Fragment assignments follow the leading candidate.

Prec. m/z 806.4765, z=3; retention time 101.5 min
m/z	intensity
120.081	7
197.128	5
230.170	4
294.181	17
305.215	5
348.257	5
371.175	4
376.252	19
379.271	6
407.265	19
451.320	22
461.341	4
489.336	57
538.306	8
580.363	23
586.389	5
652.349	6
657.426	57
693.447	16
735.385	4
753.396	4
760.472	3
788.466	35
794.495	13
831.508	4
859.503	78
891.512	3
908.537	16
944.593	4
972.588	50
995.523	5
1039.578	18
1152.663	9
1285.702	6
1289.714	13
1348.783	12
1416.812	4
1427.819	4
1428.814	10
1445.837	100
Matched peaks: internal PV = 197.128 | internal PPV = 294.181 | whole tag = 305.215 | a1+ = 348.257 | internal PAMA = 371.175 | b1+ = 376.252 | internal IPPV = 407.265 | y1+ = 451.320 | a2+ = 461.341 | b2+ = 489.336 | internal PPVIM = 538.306 | y2+ = 580.363 | b3+ = 586.389 | internal PPVIMN = 652.349 | b4+ = 657.426 | y3+ = 693.447 | a5+ = 760.472 | b5+ = 788.466 | y4+ = 794.495 | a6+ = 831.508 | b6+ = 859.503 | y5-NH3+ = 891.512 | y5+ = 908.537 | a7+ = 944.593 | b7+ = 972.588 | y6+ = 1039.578 | y7+ = 1152.663 | y9+ = 1348.783 | y10-H2O+ = 1427.819 | y10-NH3+ = 1428.814 | y10+ = 1445.837
Peptide call: [TMTpro]-AIPAMAIPPVIMNTLEK[TMTpro] (almost certain, 99%)
Calculated mass: 2416.4083 Da
Error: -0.3 ppm
Intensity explained: 92%
Cleavages seen: 15 of 16
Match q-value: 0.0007
Protein: Sideroflexin-3 (Sfxn3, Q9JHY2)
Residues: 236-252
Species: Rattus norvegicus

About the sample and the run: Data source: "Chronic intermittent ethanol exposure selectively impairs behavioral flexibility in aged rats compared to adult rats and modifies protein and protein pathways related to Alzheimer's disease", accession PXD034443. Organism: Rattus norvegicus. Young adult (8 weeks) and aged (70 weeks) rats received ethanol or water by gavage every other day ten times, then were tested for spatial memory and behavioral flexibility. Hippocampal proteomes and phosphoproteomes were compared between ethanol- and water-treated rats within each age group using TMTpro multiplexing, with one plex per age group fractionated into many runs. Sample conditions: material: hippocampus; time: young adult (8 weeks old at start); tmt mix: ethanol gavage and water gavage rats; fraction: 20. Digestion enzyme: trypsin. Instrument for these spectra: Q Exactive HF.